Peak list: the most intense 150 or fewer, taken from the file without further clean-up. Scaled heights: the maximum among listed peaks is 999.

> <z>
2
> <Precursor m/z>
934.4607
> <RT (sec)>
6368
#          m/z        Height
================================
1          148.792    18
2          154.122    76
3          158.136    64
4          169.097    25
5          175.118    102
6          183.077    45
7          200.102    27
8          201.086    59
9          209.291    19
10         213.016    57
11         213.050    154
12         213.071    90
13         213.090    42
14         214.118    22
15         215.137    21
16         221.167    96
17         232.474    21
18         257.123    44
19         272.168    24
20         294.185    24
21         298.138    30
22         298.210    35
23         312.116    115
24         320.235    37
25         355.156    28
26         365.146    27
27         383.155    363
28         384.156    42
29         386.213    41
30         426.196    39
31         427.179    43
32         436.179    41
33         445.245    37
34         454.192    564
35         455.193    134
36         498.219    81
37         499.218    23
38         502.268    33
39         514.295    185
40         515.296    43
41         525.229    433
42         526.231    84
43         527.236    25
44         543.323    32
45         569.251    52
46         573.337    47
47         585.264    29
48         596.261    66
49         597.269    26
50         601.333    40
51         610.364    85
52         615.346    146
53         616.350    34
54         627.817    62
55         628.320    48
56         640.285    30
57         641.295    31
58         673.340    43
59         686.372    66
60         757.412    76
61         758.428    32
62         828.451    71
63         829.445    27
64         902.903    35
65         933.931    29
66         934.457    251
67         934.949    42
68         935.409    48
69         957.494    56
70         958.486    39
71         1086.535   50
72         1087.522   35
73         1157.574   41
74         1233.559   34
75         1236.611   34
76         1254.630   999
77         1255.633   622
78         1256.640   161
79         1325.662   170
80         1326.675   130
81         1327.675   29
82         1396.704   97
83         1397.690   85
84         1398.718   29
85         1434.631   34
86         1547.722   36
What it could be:
* EAEAAAAPAEEAAATPLER: 99%
Modifications: none | Theoretical neutral mass: 1866.8959 Da | Precursor mass error: +5.8 ppm | Protein match: GrpE protein homolog (CGE1, Q945T1) | Location: 45-63 | Protein's organism: Chlamydomonas reinhardtii | Neutral mass: 1866.907 Da
Peak assignments: int(AP) at 169.097; y1 at 175.118; b2-H2O at 183.077; b2 at 201.086; int(AAA) at 214.118; int(PAE) at 298.138; b3-H2O at 312.116; b4-H2O at 383.155; b4-H2O 13C at 384.156; int(PAEE) at 427.179; b5-H2O at 454.192; b5-H2O 13C at 455.193; int(PAEEA) at 498.219; int(PAEEA) 13C at 499.218; y4 at 514.295; y4 13C at 515.296; b6-H2O at 525.229; b6-H2O 13C at 526.231; b6-H2O 13C2 at 527.236; int(PAEEAA) at 569.251; b7-H2O at 596.261; b7-H2O 13C at 597.269; y5 at 615.346; y5 13C at 616.350; y12^2+ at 627.817; y12^2+ 13C at 628.320; y6 at 686.372; y7 at 757.412; y8 at 828.451; y9 at 957.494; y10 at 1086.535; y11 at 1157.574; y12-H2O at 1236.611; y12 at 1254.630; y12 13C at 1255.633; y12 13C2 at 1256.640; y13 at 1325.662; y13 13C at 1326.675; y13 13C2 at 1327.675; y14 at 1396.704

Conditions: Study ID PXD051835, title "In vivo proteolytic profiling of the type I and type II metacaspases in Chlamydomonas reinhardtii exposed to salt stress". The biological source of the sample is Chlamydomonas reinhardtii. The study maps in vivo protease substrates of the two metacaspases (type I and type II) of the green alga Chlamydomonas reinhardtii under standard conditions and salt stress. Wild type and each metacaspase mutant were differentially labelled at protein N-termini, mixed 1:1, and N-terminal peptides enriched, giving four mixed samples (two mutants by two conditions). Cell lysis, protein N-termini and lysines butyrylated with light (wild type) or heavy 13C4 (mutant) NHS-butyrate, 1:1 mixing, ArgC-like trypsin digestion, SCX N-terminal peptide enrichment, methionine oxidation; nanoLC C18, Q Exactive HF DDA top-8. Sample conditions: material: cells; extract: N-terminal peptides enriched by strong cation exchange; mix: wild type (light label) and metacaspase mutant (heavy label). The proteins had been digested by trypsin. Note that the data were acquired on Q Exactive HF with HCD fragmentation.